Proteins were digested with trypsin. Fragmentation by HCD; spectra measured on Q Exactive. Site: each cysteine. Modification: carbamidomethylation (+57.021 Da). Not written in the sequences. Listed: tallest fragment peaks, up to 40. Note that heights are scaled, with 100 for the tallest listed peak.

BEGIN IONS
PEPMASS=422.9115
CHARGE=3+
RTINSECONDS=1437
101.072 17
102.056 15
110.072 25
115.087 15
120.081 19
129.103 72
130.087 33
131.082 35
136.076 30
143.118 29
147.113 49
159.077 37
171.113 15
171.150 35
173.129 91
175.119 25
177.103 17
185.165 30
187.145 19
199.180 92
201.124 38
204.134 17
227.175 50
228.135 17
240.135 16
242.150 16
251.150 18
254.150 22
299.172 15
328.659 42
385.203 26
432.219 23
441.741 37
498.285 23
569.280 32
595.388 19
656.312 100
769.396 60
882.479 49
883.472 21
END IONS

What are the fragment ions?
  101.072 Q immonium
  102.056 E immonium
  110.072 H immonium
  131.082 a2
  159.077 b2
  175.119 y1
  254.150 b3-H2O
  328.659 y5(2+)
  385.203 y6(2+)
  432.219 y3
  441.741 y7(2+)
  498.285 y8(2+)
  569.280 y4
  656.312 y5
  769.396 y6
  882.479 y7

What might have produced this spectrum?
1. ASLILISHQER | 0.99

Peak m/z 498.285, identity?
The ion observed at m/z 498.285 is y8(2+). It represents the last 8 residues (ILISHQER), charge 2+.